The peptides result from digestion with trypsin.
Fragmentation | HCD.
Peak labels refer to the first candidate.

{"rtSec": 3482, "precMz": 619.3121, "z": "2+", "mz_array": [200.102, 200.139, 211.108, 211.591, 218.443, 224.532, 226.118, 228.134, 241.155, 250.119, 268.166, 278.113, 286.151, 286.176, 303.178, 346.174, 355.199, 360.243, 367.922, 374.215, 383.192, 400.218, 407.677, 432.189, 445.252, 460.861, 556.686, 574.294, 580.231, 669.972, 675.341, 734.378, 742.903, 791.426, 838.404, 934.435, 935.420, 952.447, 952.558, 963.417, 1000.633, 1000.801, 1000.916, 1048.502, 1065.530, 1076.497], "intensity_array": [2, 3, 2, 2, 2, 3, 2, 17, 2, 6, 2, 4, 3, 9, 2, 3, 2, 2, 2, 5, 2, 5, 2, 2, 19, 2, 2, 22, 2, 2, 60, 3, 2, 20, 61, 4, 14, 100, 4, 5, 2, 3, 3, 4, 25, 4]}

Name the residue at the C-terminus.
That is arginine (R).

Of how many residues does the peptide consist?
11 residues long.

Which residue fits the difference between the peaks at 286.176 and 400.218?
Gap of 114.042 observed, consistent with residue mass 114.043 for asparagine (N).

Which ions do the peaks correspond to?
  303.178 y2 +QR
  374.215 y3 +A
  445.252 y4 +A
  574.294 y5 +E
  675.341 y6 +T
  838.404 y7 +Y
  952.447 y8 +N
  1065.530 y9 +I
  286.176 b3 +TAI
  400.218 b4 +N
  286.151 y2-NH3
  934.435 y8-H2O
  935.420 y8-NH3
  1048.502 y9-NH3
  268.166 b3-H2O
  383.192 b4-NH3
  200.102 internal-AQ
  200.139 internal-IN-CO
  228.134 internal-IN
  250.119 internal-NY-CO
  278.113 internal-NY

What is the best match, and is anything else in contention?
TAINYTEAAQR
Posterior probability: 99%
Next best: nothing close